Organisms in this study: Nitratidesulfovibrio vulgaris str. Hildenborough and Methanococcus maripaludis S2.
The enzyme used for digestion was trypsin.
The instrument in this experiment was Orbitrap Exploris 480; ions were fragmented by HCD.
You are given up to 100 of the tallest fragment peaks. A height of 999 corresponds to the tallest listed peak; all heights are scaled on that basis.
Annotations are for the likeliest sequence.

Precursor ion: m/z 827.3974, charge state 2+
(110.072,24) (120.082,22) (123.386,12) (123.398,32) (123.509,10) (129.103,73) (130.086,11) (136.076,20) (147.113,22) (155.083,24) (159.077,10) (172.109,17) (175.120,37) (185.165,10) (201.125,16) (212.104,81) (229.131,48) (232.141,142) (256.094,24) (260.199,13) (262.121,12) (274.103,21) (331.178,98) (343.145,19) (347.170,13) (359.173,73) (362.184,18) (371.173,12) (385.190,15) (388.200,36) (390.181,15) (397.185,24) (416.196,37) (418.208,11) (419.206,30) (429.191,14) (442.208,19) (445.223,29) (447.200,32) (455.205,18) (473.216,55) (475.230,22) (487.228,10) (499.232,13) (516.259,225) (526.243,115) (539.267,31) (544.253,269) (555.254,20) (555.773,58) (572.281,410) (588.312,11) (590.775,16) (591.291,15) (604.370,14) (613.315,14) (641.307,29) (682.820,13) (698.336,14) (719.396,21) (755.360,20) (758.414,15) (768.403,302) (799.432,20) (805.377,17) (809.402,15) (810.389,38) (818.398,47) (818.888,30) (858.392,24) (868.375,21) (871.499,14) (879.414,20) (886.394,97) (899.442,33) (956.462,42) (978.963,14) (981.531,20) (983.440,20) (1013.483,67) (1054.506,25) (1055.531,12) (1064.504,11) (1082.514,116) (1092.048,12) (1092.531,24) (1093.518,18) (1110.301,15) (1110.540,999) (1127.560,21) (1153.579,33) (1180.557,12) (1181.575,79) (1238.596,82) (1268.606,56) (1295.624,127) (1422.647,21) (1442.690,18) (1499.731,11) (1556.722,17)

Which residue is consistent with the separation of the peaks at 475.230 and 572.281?
The interval measures 97.051 and matches proline (P), residue mass 97.053.

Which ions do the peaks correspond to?
immonium F (120.082), b2 (155.083), y1 (175.120), b3 (212.104), y2 (232.141), internal GGF (262.121), a4 (331.178), internal PGGM (343.145), y3 (347.170), b4 (359.173), internal GMPV (385.190), a5 (388.200), b5 (416.196), y4 (418.208), a6 (445.223), b6-H2O (455.205), b6 (473.216), y5 (475.230), a7 (516.259), b7-H2O (526.243), internal PGGMPV (539.267), b7 (544.253), y6-NH3 (555.254), y12^2 (555.773), y6 (572.281), y13^2 (591.291), a8 (613.315), b8 (641.307), b9 (698.336), b10 (755.360), y8 (768.403), precursor-H2O^2 (818.398), precursor-NH3^2 (818.888), a11 (858.392), b11-H2O (868.375), b11 (886.394), y9 (899.442), y10 (956.462), b12 (983.440), y11 (1013.483), b13-H2O (1064.504), b13 (1082.514), y12-H2O (1092.531), y12-NH3 (1093.518), y12 (1110.540), y13 (1181.575), y14 (1238.596), y15 (1295.624), b17 (1422.647), y16 (1442.690), y17 (1499.731), y18 (1556.722)

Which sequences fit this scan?
PGGFGGAPGGMPVPGADGR
Certainty: near certain, 99%

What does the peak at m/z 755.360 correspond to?
The annotation at m/z 755.360 is b10, which stands for the first 10 residues (PGGFGGAPGG), charge 1+.

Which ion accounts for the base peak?
The ion y12 gives the peak at m/z 1110.540; it corresponds to the last 12 residues (PGGMPVPGADGR), charge 1+.

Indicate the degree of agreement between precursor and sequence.
Theory gives m/z 827.3937; the error is then +4.4 ppm.